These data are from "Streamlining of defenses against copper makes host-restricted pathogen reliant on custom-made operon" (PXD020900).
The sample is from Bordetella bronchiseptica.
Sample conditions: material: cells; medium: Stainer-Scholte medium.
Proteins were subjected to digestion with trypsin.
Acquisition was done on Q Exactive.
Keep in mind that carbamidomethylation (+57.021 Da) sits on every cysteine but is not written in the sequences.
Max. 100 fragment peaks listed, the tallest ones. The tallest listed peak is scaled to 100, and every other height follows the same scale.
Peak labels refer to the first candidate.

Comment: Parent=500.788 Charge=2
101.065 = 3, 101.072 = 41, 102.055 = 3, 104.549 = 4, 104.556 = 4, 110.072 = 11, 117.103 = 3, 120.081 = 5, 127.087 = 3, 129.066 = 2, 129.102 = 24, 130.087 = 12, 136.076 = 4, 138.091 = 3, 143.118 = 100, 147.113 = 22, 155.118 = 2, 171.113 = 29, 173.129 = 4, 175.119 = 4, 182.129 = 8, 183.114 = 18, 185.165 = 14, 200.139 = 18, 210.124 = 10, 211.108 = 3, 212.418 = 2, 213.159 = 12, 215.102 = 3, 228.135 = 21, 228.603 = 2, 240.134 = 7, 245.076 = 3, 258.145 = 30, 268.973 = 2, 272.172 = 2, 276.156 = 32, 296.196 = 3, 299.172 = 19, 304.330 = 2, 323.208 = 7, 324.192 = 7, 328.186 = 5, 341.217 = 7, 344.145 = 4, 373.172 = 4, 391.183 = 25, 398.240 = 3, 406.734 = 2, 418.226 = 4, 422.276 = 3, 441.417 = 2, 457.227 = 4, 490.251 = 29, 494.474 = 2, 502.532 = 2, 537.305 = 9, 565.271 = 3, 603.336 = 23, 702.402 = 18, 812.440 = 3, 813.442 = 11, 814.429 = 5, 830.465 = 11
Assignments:
y1 147.113
y2 276.156
y3 391.183
y4 490.251
y5 603.336
y6 702.402
y7 830.465
b2 171.113
b3 299.172
b4 398.240
y1-H2O 129.102
y1-NH3 130.087
y2-H2O 258.145
y3-H2O 373.172
y7-NH3 813.442
y7-H2O^2 406.734
a2 143.118
int VI-CO 185.165
int VQ-CO 200.139
int VI 213.159
int VD 215.102
int VQ 228.135
int DE 245.076
int IVD 328.186
int QVI 341.217
int VDE 344.145
int IVDE 457.227
immonium Q 101.072
immonium E 102.055
Candidate: AVQVIVDEK
Assignment confidence: 99%
Chemical formula: C44H77N11O15 | Monoisotopic mass: 999.5601 Da | Bonds covered: 7 of 8 | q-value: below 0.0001 | Protein's organism: Bordetella bronchiseptica | Precursor neutral mass: 999.561 Da